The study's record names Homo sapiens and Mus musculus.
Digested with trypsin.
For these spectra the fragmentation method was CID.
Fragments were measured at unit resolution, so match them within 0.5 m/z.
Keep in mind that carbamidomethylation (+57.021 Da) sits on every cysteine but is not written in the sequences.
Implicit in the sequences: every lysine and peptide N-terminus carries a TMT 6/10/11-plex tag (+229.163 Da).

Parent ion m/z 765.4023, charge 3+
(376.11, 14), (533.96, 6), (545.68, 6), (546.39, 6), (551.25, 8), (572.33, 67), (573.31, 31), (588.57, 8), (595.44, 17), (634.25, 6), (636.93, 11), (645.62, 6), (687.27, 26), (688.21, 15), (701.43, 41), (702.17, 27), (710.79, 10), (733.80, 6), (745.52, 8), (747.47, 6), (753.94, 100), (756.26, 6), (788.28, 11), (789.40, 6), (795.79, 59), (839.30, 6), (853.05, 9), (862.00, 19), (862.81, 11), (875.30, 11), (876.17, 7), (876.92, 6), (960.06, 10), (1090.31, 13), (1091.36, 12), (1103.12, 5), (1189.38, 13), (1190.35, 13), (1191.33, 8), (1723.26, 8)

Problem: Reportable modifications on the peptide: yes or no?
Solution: No modification to report.

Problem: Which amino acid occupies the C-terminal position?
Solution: That is lysine (K).

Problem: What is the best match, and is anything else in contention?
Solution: SVACQTDVVTESTDPVK (confident, 99%)

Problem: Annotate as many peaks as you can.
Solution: 376.11: y1 +K; 572.33: y3 +PV; 687.27: y4 +D; 788.28: y5 +T; 875.30: y6 +S; 1090.31: b8; 545.68: b8(2+); 1189.38: b9 +V; 595.44: b9(2+); 645.62: b10(2+) +T; 710.79: b11(2+) +E; 753.94: b12(2+) +S; 862.00: b14(2+) +TD; 960.06: b16(2+) +PV; 636.93: b10-H2O(2+); 701.43: b11-H2O(2+) or y11-NH3(2+); 795.79: b13-H2O(2+) or b13-NH3(2+); 573.31: y3 13C; 688.21: y4 13C; 789.40: y5 13C

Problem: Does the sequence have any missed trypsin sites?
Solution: There are none.

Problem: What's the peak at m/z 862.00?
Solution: m/z 862.00 corresponds to b14(2+), i.e. the first 14 residues (SVACQTDVVTESTD), charge 2+.